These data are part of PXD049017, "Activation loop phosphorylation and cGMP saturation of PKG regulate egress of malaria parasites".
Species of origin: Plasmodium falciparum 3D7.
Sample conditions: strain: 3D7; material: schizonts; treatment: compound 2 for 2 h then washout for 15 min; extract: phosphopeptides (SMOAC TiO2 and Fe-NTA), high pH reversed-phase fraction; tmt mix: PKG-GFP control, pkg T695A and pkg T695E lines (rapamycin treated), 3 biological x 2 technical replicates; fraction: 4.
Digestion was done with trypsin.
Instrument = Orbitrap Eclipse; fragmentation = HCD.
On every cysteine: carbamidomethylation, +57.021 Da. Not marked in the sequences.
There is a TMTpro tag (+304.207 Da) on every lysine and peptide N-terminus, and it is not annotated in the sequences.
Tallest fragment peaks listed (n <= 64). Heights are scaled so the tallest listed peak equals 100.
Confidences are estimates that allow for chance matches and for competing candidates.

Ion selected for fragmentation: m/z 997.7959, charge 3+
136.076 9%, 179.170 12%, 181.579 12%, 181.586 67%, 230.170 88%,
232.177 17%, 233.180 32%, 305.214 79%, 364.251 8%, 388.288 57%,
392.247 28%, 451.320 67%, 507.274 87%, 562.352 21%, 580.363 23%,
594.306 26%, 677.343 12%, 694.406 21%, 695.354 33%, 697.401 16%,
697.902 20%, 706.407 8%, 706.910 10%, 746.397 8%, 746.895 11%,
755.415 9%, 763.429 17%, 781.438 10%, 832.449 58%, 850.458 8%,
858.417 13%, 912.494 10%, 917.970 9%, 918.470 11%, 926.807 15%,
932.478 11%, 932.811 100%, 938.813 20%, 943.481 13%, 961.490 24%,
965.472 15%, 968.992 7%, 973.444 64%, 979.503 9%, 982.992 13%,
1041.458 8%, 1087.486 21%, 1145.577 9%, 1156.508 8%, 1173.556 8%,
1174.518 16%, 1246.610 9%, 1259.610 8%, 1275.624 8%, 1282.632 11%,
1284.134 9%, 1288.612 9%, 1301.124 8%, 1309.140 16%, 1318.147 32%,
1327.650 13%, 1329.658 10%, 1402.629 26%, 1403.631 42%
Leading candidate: SDSTYDNSLDKES(ph)S(ph)NEK
Probability correct: 80%
Also possible: SDSTYDNS(ph)LDKES(ph)SNEK (confidence 10%); SDSTYDNS(ph)LDKESS(ph)NEK (confidence 10%)
The fragments leave the site open.
Protein: choline-phosphate cytidylyltransferase (PF3D7_1316600, Q8IEE9)
Position in protein: 500-516
Annotated peaks (top candidate): Imm-Y at 136.08, intact tag at 305.21, a1 at 364.25, b1 at 392.25, y1 at 451.32, b2 at 507.27, y2-H2O at 562.35, y2 at 580.36, b3 at 594.31, b4-H2O at 677.34, y3 at 694.41, b4 at 695.35, y4-H3PO4 at 763.43, b5 at 858.42, b11 2+ at 917.97, b11 2+ M+1 at 918.47, b6 at 973.44, b7 at 1087.49, b8-H2O at 1156.51, b8 at 1174.52, b10 at 1402.63, b10 M+1 at 1403.63